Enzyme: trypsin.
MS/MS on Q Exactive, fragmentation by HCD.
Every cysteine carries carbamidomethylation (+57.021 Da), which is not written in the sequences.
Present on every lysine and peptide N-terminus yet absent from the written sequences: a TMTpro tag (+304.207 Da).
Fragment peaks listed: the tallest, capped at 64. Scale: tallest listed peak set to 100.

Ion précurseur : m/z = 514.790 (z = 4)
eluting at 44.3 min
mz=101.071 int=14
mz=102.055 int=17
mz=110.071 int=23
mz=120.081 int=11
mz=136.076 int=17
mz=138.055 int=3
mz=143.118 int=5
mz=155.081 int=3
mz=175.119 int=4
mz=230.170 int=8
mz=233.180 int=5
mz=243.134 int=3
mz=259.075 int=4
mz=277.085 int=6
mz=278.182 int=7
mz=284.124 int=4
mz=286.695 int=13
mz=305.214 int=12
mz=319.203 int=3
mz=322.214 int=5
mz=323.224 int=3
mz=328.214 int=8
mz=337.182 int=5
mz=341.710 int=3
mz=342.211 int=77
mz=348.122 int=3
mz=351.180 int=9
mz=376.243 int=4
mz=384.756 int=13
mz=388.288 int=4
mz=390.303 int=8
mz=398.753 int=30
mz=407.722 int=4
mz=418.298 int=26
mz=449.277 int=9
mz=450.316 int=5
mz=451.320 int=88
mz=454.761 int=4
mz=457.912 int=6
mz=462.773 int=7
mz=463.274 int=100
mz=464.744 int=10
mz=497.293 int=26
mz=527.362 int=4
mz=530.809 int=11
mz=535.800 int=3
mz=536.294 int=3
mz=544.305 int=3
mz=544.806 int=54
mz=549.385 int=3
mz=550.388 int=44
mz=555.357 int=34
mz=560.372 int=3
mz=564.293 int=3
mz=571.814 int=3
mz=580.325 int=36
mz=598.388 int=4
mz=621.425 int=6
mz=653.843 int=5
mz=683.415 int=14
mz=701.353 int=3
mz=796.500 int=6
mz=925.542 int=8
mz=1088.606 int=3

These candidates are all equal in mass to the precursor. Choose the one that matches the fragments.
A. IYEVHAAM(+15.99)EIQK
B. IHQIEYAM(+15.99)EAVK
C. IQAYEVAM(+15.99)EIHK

IHQIEYAM(+15.99)EAVK, option B.

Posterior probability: 0.99
Explained peaks: 451.320 = y1+, 550.388 = y2+, 621.425 = y3+, 418.298 = b1+, 555.357 = b2+, 278.182 = b2++, 683.415 = b3+, 342.211 = b3++, 796.500 = b4+, 398.753 = b4++, 925.542 = b5+, 463.274 = b5++, 1088.606 = b6+, 544.806 = b6++, 580.325 = b7++, 653.843 = b8++, 454.761 = b5-NH3++, 535.800 = b6-H2O++, 536.294 = b6-NH3++, 571.814 = b7-NH3++, 390.303 = a1+, 527.362 = a2+, 243.134 = internal IE, 259.075 = internal M(+15.99)E-H2O, 277.085 = internal M(+15.99)E, 348.122 = internal AM(+15.99)E, 101.071 = Q immonium, 102.055 = E immonium, 110.071 = H immonium, 136.076 = Y immonium, 305.214 = tag ion